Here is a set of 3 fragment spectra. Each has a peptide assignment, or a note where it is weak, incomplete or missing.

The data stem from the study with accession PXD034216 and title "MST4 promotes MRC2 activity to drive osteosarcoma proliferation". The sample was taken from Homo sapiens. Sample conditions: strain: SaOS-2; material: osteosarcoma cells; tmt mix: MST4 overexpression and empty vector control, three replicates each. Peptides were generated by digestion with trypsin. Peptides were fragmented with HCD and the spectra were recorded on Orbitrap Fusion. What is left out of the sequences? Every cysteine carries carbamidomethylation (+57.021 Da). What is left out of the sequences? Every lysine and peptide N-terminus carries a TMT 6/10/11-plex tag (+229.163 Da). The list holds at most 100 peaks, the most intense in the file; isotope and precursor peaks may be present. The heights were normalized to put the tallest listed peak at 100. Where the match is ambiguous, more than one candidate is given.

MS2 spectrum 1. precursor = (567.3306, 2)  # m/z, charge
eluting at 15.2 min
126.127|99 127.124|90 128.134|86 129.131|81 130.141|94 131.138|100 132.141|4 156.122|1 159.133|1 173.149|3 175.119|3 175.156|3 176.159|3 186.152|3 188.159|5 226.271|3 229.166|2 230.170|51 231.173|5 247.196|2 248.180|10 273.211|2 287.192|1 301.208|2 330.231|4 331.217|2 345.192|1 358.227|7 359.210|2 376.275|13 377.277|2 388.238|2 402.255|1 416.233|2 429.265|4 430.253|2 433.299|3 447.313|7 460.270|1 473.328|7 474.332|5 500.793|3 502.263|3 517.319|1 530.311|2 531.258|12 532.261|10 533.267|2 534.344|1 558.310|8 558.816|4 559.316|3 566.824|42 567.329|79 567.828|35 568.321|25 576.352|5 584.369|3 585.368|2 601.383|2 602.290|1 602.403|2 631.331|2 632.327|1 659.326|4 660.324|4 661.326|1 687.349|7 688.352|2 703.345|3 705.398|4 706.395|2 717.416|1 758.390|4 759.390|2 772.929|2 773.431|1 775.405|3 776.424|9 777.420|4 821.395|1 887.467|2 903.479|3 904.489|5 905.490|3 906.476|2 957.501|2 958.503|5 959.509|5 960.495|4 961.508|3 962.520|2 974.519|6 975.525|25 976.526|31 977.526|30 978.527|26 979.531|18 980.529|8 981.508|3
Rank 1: AAGEEAK (0.80) or AGAEEAK (0.10)
Identified fragments for the first candidate: 131.138 is tag reporter | 126.127 is tag reporter | 130.141 is tag reporter | 127.124 is tag reporter | 128.134 is tag reporter | 129.131 is tag reporter | 567.329 is precursor++ | 230.170 is cleaved tag | 567.828 is precursor++ 13C | 376.275 is y1 | 558.310 is b4 | 687.349 is b5 | 447.313 is y2 | 231.173 is cleaved tag 13C | 576.352 is y3 | 758.390 is b6 | 429.265 is b3 | 705.398 is y4 | 132.141 is tag reporter 13C | 559.316 is b4 13C | 301.208 is b1 | 273.211 is a1 | 377.277 is y1 13C | 530.311 is a4 | 688.352 is b5 13C | 706.395 is y4 13C | 759.390 is b6 13C

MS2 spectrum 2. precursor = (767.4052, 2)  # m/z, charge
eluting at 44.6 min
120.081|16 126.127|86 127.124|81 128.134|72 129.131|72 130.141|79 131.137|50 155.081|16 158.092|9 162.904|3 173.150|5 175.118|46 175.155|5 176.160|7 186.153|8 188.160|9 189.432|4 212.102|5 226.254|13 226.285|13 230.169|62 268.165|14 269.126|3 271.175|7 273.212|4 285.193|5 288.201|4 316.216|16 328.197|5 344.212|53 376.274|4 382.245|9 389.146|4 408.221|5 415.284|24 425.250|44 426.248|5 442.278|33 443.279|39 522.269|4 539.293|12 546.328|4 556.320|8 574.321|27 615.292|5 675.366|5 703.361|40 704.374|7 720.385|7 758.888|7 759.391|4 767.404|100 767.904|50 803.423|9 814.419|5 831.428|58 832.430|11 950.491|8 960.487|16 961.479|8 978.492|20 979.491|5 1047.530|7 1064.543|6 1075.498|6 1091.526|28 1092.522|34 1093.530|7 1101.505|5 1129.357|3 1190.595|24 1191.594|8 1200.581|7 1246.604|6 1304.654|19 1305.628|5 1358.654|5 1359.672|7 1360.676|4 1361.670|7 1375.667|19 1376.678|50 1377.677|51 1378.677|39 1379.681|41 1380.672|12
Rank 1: NVMEQFNPGLR (0.99)
Monoisotopic mass: 1532.7972 Da
Intensity explained: 77%
Backbone bonds with an ion: 9 of 10
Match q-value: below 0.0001
Identified fragments: 767.404 is precursor++ | 126.127 is tag reporter | 127.124 is tag reporter | 130.141 is tag reporter | 128.134 is tag reporter | 129.131 is tag reporter | 230.169 is cleaved tag | 831.428 is b5 | 344.212 is b1 | 767.904 is precursor++ 13C | 131.137 is tag reporter | 175.118 is y1 | 425.250 is y4-NH3 | 703.361 is b4 | 443.279 is b2 | 1092.522 is b7 | 442.278 is y4 | 1091.526 is y9 | 574.321 is b3 | 415.284 is a2 | 1190.595 is y10 | 978.492 is b6 | 960.487 is y8 | 316.216 is a1 | 120.081 is F immonium | 155.081 is int(PG) | 268.165 is int(PGL) | 539.293 is y5-NH3 | 832.430 is b5 13C | 803.423 is a5 | 158.092 is y1-NH3 | 1191.594 is y10 13C | 556.320 is y5 | 950.491 is a6 | 1093.530 is b7 13C | 758.888 is precursor-NH3++ | 271.175 is y2-NH3 | 1064.543 is a7 | 1246.604 is b9 | 1075.498 is b7-NH3 | 426.248 is b2-NH3 | 212.102 is int(NP) | 328.197 is y3-NH3 | 814.419 is y7-NH3 | 979.491 is b6 13C | 675.366 is a4 | 546.328 is a3 | 759.391 is precursor-NH3++ 13C | 389.146 is int(MEQ) | 288.201 is y2 | 269.126 is int(NPG)

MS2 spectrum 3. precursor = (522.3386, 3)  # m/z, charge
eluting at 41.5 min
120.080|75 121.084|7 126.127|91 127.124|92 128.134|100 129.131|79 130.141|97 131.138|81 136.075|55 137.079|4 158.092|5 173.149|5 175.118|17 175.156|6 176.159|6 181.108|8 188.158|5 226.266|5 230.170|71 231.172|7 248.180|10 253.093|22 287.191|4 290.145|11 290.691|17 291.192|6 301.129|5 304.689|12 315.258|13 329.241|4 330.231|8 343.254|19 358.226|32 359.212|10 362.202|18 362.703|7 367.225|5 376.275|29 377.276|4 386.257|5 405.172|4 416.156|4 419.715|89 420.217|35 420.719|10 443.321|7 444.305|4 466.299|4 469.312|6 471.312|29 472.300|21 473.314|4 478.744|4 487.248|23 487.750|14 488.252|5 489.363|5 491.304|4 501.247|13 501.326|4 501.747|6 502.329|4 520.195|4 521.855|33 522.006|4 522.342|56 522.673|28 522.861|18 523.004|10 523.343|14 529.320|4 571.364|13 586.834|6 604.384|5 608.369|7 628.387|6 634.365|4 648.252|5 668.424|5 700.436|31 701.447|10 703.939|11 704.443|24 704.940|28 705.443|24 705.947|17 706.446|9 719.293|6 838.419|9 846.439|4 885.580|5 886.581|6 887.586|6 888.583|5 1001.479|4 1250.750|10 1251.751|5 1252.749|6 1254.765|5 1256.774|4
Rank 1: GVLEGFKK (0.90)
Monoisotopic mass: 1563.9957 Da
Intensity explained: 48%
Backbone bonds with an ion: 4 of 7
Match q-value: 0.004
Identified fragments: 128.134 is tag reporter | 130.141 is tag reporter | 127.124 is tag reporter | 126.127 is tag reporter | 131.138 is tag reporter | 129.131 is tag reporter | 120.080 is F immonium | 230.170 is cleaved tag | 522.342 is precursor+++ | 376.275 is y1 | 522.673 is precursor+++ 13C | 523.343 is precursor+++ 13C3 | 523.004 is precursor+++ 13C2 | 231.172 is cleaved tag 13C | 121.084 is F immonium 13C | 469.312 is y4++ | 628.387 is b4 | 386.257 is b2 | 377.276 is y1 13C | 287.191 is b1